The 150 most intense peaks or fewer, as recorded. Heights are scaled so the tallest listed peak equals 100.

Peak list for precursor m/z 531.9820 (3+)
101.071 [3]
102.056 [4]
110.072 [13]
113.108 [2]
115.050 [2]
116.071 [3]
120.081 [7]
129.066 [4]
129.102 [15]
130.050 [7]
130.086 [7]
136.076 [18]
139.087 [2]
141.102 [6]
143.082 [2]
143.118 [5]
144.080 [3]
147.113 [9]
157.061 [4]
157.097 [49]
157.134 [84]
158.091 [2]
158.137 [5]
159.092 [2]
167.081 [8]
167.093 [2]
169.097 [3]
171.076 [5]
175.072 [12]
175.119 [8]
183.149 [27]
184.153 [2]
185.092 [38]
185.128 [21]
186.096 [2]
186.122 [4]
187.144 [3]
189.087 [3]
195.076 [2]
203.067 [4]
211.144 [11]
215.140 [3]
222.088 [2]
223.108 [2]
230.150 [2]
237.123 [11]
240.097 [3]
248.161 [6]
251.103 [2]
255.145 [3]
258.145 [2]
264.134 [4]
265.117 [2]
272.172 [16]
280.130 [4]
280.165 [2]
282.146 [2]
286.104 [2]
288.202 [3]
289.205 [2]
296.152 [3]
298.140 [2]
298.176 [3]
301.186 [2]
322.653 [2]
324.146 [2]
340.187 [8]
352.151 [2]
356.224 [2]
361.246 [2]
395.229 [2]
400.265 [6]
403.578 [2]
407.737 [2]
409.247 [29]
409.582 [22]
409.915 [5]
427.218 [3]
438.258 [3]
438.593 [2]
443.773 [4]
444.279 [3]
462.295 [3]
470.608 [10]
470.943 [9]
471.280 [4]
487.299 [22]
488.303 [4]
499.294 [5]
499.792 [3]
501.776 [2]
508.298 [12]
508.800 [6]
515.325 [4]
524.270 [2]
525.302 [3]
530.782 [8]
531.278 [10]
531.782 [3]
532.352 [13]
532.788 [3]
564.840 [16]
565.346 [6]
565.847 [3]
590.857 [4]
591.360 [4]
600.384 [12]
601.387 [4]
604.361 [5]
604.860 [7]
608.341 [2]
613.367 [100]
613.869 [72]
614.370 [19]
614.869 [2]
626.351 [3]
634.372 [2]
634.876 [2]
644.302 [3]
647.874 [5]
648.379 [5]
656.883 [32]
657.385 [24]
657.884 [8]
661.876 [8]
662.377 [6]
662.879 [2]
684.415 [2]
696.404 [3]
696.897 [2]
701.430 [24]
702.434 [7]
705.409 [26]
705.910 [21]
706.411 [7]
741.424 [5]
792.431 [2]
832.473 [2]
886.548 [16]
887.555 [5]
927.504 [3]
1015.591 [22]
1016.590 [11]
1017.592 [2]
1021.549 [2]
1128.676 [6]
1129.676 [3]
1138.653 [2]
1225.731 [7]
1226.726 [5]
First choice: ALPSPIEK[Carbamidomethyl]TISKPR (high)
Modified residues: carbamidomethylation on K8
Monoisotopic mass: 1592.9250 Da
Cleavages seen: 12 of 13
Neutral mass: 1592.924 Da
Residues whose order the peaks leave open: A1-L2
Fragment matches:
175.119,y1
272.172,y2
400.265,y3
487.299,y4
600.384,y5
701.430,y6
886.548,y7
443.773,y7²⁺
1015.591,y8
508.298,y8²⁺
1128.676,y9
564.840,y9²⁺
1225.731,y10
613.367,y10²⁺
656.883,y11²⁺
705.409,y12²⁺
470.608,y12³⁺
185.128,b2
158.091,y1-NH3
255.145,y2-NH3
499.294,y8-H2O²⁺
604.361,y10-H2O²⁺
604.860,y10-NH3²⁺
647.874,y11-H2O²⁺
696.404,y12-H2O²⁺
696.897,y12-NH3²⁺
438.258,b8-H2O²⁺
157.134,a2
157.097,PS-CO internal
167.081,PS-H2O internal
183.149,LP-CO internal
185.092,PS internal
187.144,TI-CO internal
211.144,LP internal
215.140,TI internal
264.134,PSP-H2O internal
280.165,LPS-H2O internal
282.146,PSP internal
298.176,LPS internal
340.187,PIE internal
395.229,LPSP internal
427.218,SPIE internal
524.270,PSPIE internal
525.302,PIEK[Carbamidomethyl] internal
626.351,PIEK[Carbamidomethyl]T internal
102.056,Imm-E
158.137,a2 isotope
184.153,LP-CO internal isotope
186.096,PS internal isotope
444.279,y7²⁺ isotope
470.943,y12³⁺ isotope
471.280,y12³⁺ 2nd isotope
488.303,y4 isotope
499.792,y8-H2O²⁺ isotope
508.800,y8²⁺ isotope
565.346,y9²⁺ isotope
565.847,y9²⁺ 2nd isotope
601.387,y5 isotope
613.869,y10²⁺ isotope
614.370,y10²⁺ 2nd isotope
614.869,y10²⁺ 3rd isotope
648.379,y11-H2O²⁺ isotope
657.385,y11²⁺ isotope
657.884,y11²⁺ 2nd isotope
702.434,y6 isotope
705.910,y12²⁺ isotope
706.411,y12²⁺ 2nd isotope
887.555,y7 isotope
1016.590,y8 isotope
1017.592,y8 2nd isotope
1129.676,y9 isotope
1226.726,y10 isotope

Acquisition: Cleaved with trypsin. Spectra were acquired by HCD fragmentation; the instrument was Q Exactive HF.